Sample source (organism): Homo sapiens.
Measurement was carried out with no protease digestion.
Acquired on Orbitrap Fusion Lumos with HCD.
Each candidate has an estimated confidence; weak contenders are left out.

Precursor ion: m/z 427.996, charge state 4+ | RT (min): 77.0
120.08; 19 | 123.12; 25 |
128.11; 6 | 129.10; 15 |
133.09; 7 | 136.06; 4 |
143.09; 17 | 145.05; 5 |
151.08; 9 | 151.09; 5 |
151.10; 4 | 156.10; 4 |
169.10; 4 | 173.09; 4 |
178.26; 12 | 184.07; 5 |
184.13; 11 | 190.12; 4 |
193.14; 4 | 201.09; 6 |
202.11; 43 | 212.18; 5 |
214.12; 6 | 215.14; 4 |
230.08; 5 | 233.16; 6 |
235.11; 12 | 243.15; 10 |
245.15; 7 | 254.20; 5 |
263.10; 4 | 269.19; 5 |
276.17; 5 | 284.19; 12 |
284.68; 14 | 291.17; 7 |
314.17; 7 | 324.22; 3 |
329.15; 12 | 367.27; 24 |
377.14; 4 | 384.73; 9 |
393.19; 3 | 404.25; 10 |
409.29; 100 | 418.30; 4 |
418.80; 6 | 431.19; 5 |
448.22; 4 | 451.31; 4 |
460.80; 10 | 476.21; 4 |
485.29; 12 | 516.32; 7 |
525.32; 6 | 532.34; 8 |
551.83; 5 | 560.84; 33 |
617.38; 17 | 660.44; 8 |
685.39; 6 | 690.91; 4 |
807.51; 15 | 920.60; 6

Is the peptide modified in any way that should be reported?
No, none to report.

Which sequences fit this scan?
VNDFLAEIFKKIGSK (almost certain, 99%)

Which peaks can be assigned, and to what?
{"y10²⁺": 560.84, "F immonium": 120.08, "y11²⁺": 617.38, "y7": 807.51, "y1-H2O": 129.10, "b3": 329.15, "y8²⁺": 460.80, "y4": 404.25, "y6": 660.44, "y5": 532.34, "y3": 291.17, "internal LAE": 314.17, "y9-H2O²⁺": 516.32, "y9²⁺": 525.32, "y8": 920.60, "b2": 214.12, "y10-H2O²⁺": 551.83, "internal NDF": 377.14, "b4": 476.21, "y12²⁺": 690.91, "a4": 448.22}

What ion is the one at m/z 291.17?
m/z 291.17 is due to y3, that is, the last 3 residues (GSK), charge 1+.

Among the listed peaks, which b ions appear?
b2, b3 and b4.

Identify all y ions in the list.
y3, y4, y5, y6, y7, y8, y9, y10, y11 and y12.